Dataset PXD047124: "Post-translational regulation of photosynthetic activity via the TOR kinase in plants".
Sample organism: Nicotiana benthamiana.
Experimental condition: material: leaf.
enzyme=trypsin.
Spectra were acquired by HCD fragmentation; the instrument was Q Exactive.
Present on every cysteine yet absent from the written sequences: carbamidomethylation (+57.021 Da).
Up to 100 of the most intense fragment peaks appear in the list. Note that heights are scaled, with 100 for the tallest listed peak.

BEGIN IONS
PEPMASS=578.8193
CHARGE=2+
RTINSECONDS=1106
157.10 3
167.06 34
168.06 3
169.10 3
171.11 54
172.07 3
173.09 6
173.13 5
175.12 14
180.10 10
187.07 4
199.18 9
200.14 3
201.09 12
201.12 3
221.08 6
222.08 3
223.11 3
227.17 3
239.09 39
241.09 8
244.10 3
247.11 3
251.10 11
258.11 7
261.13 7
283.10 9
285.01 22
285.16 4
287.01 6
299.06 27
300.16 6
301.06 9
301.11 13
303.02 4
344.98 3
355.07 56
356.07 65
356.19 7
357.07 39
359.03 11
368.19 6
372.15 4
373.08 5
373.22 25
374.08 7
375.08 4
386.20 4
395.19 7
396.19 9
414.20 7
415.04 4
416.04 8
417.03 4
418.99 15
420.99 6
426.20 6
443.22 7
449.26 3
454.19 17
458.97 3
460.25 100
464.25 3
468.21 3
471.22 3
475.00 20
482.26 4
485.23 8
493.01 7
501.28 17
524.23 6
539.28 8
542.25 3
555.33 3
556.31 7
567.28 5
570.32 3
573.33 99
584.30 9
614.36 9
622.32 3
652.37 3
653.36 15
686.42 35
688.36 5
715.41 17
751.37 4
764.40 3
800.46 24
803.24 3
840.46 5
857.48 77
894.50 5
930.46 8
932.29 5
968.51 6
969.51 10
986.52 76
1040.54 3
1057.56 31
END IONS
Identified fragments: 175.12 -> y1 +R | 373.22 -> y3 +PT | 460.25 -> y4 +S | 573.33 -> y5 +I | 686.42 -> y6 +L | 800.46 -> y7 +N | 857.48 -> y8 +G | 986.52 -> y9 +E | 1057.56 -> y10 +A | 171.11 -> b2 +VA | 300.16 -> b3 +E | 471.22 -> b5 +GN | 584.30 -> b6 +L | 356.19 -> y3-NH3 | 443.22 -> y4-NH3 | 555.33 -> y5-H2O | 556.31 -> y5-NH3 | 840.46 -> y8-NH3 | 968.51 -> y9-H2O | 969.51 -> y9-NH3 | 1040.54 -> y10-NH3 | 454.19 -> b5-NH3 | 567.28 -> b6-NH3 | 172.07 -> internal GN | 173.09 -> internal AE-CO | 173.13 -> internal IS-CO | 187.07 -> internal EG | 199.18 -> internal LI-CO | 201.09 -> internal AE | 201.12 -> internal IS | 227.17 -> internal LI | 258.11 -> internal AEG | 283.10 -> internal EGN-H2O | 285.16 -> internal GNL | 301.11 -> internal EGN | 372.15 -> internal AEGN | 414.20 -> internal EGNL
Rank 1: VAEGNLISPTR
Probability: 99%
Also possible: none in contention
Modified residues: none
Formula: C49H85N15O17
Monoisotopic mass: 1155.6248 Da
Mass error: -0.6 ppm
Cleavages seen: 9 of 10
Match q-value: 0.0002
Order taken from the database: P9-T10